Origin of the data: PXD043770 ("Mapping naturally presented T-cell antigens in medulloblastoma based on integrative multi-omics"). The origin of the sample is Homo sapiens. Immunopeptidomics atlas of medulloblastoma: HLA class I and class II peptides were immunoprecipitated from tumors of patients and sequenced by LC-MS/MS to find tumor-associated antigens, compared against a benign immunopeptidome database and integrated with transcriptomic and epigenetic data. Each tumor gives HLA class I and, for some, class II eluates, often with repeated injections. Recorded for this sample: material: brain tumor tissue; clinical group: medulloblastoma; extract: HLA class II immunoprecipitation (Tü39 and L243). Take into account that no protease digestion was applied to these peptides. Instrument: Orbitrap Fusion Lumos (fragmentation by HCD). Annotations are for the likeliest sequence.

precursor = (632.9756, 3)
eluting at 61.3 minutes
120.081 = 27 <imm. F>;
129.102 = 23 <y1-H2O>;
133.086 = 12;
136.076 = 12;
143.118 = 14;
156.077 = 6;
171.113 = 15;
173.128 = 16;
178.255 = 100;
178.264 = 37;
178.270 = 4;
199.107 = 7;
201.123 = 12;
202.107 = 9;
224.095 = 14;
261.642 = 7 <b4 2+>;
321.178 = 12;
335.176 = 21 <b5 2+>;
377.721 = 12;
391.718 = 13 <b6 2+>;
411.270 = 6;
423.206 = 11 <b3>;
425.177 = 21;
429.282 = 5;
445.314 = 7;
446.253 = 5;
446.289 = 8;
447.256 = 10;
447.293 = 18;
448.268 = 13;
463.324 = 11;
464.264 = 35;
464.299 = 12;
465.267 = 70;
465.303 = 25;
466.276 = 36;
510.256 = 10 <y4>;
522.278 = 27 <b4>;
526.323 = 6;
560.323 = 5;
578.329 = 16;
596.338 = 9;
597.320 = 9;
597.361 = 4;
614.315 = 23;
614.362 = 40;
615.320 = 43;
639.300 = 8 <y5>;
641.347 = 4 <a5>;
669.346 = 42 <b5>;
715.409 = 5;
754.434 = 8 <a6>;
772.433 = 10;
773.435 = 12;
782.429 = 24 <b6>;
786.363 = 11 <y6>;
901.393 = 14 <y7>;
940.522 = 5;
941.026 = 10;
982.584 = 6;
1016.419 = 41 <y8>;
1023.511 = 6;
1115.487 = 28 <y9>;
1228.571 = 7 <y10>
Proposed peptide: ERHVFIVDDFESFEK (prob. 0.99)
Calculated monoisotopic mass: 1895.9054 Da; Share of listed intensity explained: 30%; Bond coverage: 9 of 14; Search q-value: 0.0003; Protein's organism: Homo sapiens; Precursor neutral mass: 1895.905 Da